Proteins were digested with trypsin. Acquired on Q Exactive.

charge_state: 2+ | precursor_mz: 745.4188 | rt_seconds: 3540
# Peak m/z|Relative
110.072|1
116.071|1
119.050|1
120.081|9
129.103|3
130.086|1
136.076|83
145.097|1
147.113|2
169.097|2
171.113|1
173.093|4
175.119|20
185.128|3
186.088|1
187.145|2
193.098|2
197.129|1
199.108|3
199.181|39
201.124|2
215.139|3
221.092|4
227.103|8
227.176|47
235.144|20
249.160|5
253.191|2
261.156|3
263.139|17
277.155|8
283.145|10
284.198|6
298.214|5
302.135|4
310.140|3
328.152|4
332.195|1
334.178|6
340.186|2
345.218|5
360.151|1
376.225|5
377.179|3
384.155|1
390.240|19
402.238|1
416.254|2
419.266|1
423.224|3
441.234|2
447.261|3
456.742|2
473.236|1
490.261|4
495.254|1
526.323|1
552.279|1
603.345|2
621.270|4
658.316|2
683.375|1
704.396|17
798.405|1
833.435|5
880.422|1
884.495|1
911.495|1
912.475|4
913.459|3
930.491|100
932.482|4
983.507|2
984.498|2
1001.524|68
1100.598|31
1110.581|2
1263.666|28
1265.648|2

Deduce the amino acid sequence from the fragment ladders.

A neutral mass of 1488.823 Da follows from the precursor at m/z 745.4188 with charge 2+.

Here is the y series, read from the C-terminus and starting from water plus a proton (19.018):
y1 175.119: +156.101 = R
y3 377.179: +202.060 = possibly A + M, or D + S (order not shown)
y4 490.261: +113.082 = L/I
y5 603.345: +113.084 = L/I
y6 704.396: +101.051 = T
y7 833.435: +129.039 = E
y8 930.491: +97.056 = P
y9 1001.524: +71.033 = A
y10 1100.598: +99.074 = V
y11 1263.666: +163.068 = Y
Subtract the last y ion from the whole peptide (MH+): 226.16 = possibly L/I + L/I

b series read N-terminus first; origin at a proton (1.007):
b2 227.176: +226.169 = possibly L/I + L/I
b3 390.240: +163.064 = Y

Reading, N- to C-terminus: <gap 226.169>YVAPETLL<gap 202.060>R (unresolved stretches are given as masses). Each L may be isoleucine.

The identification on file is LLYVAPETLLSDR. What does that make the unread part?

226.169: LL, 226.168 by calculation
202.060: SD, 202.059 by calculation
Total: 1488.819 Da calculated, 1488.823 Da from the precursor.

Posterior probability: 99%
Assigned peaks:
y1+	175.119
y3+	377.179
y4+	490.261
y5+	603.345
y6+	704.396
y7+	833.435
y8+	930.491
y9+	1001.524
y10+	1100.598
y11+	1263.666
b2+	227.176
b3+	390.240
y3-NH3+	360.151
y4-NH3+	473.236
y8-H2O+	912.475
y8-NH3+	913.459
y8-H2O++	456.742
y9-H2O+	983.507
y9-NH3+	984.498
a2+	199.181
int. AP	169.097
int. VA	171.113
int. TL-CO	187.145
int. TL-H2O	197.129
int. PE-CO	199.108
int. LS	201.124
int. TL	215.139
int. PE	227.103
int. YV-CO	235.144
int. LY-CO	249.160
int. YV	263.139
int. LY	277.155
int. PET-H2O	310.140
int. PET	328.152
int. YVA	334.178
int. LYV	376.225
int. PETL	441.234
int. LYVA	447.261
Imm-Y	136.076